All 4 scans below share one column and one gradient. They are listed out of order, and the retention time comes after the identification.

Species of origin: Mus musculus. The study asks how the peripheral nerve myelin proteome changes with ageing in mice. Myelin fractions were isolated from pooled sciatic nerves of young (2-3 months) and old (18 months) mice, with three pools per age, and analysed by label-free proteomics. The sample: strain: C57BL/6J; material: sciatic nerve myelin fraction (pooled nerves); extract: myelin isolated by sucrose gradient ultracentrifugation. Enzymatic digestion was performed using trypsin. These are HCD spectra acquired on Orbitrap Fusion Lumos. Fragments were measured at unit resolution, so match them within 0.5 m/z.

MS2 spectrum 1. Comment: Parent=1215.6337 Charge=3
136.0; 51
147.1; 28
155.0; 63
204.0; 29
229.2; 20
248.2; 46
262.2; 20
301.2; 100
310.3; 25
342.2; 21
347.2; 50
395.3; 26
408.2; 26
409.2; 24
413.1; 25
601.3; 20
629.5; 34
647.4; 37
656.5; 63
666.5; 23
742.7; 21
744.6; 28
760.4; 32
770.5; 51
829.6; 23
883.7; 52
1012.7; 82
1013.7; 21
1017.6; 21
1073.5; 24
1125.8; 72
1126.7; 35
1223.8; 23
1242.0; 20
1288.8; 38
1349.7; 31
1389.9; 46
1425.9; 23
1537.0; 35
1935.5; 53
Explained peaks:
y1	147.1
y2	248.2
y3	347.2
y6	656.5
y7	770.5
y8	883.7
y9	1012.7
y10	1125.8
y11	1288.8
y12	1389.9
y13	1537.0
b2	229.2
b3	342.2
b4	413.1
b6	647.4
b7	760.4
b10	1017.6
b13	1425.9
b4-H2O	395.3
b8-H2O	829.6
imm. Y	136.0
y9 isotope	1013.7
y10 isotope	1126.7
Top hit: EVLASFISGLFNFYEDLYFTYLEINPLVVTK [99%]
Elution time: 45.0 minutes

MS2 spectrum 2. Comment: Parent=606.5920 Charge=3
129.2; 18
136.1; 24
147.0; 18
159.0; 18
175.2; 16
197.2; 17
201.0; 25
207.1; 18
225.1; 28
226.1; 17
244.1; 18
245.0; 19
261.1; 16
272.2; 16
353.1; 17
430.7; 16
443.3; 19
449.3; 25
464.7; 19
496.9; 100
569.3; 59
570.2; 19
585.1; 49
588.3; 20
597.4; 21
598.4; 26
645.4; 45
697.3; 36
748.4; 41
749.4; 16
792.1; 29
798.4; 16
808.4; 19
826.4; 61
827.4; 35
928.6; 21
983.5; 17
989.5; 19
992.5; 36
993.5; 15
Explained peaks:
y1	147.0
y2	261.1
y4	449.3
y6	645.4
y7	748.4
y9	992.5
y9++	496.9
b2	225.1
b3	353.1
b5	569.3
b6	697.3
b7	826.4
y1-H2O	129.2
b2-H2O	207.1
b7-H2O	808.4
b5 isotope	570.2
y7 isotope	749.4
b7 isotope	827.4
y9 isotope	993.5
Top hit: HSQTDQEPM[Oxidation]CPVGMNK [99%]
Elution time: 21.3 minutes

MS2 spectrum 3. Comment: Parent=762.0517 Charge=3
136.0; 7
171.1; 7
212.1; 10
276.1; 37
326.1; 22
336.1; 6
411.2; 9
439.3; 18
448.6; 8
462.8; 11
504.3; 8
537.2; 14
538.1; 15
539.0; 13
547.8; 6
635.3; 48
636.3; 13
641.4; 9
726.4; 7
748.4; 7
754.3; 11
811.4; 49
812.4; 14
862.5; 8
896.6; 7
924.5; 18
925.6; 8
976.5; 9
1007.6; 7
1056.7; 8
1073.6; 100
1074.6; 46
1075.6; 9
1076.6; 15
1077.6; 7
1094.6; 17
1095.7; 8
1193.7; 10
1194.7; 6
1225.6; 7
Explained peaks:
y2	276.1
y5	635.3
y6	748.4
y7	862.5
y8	976.5
y9	1073.6
y9++	537.2
b3	336.1
b4	439.3
b6	641.4
b7	754.3
b8	811.4
b9	924.5
b9++	462.8
b10-H2O	1007.6
b10-H2O++	504.3
b11-H2O	1094.6
b11-H2O++	547.8
b12-H2O	1193.7
a2	171.1
a4	411.2
a7	726.4
a9	896.6
y5 isotope	636.3
b8 isotope	812.4
b9 isotope	925.6
y9 isotope	1074.6
b11-H2O isotope	1095.7
b12-H2O isotope	1194.7
Top hit: VVHCSDLGLTSVPNNIPFDTR [99%]
Elution time: 35.5 minutes

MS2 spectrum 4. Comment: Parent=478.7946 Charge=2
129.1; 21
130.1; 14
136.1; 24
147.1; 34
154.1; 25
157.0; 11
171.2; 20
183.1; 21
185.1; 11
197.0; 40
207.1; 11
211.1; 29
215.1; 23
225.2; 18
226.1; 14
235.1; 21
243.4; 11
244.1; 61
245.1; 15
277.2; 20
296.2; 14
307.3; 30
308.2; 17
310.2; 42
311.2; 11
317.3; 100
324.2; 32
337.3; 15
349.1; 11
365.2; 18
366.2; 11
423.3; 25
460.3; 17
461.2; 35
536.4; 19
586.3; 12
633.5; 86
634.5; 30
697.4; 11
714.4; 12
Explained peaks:
y1	147.1
y2	310.2
y3	423.3
y4	536.4
y5	633.5
y5++	317.3
b2	225.2
b3	324.2
y1-H2O	129.1
b2-H2O	207.1
b3-NH3	307.3
a2	197.0
a3	296.2
imm. Y	136.1
y5 isotope	634.5
Top hit: [Gln->pyro-Glu]-QLVPLLYK [99%]
Elution time: 42.4 minutes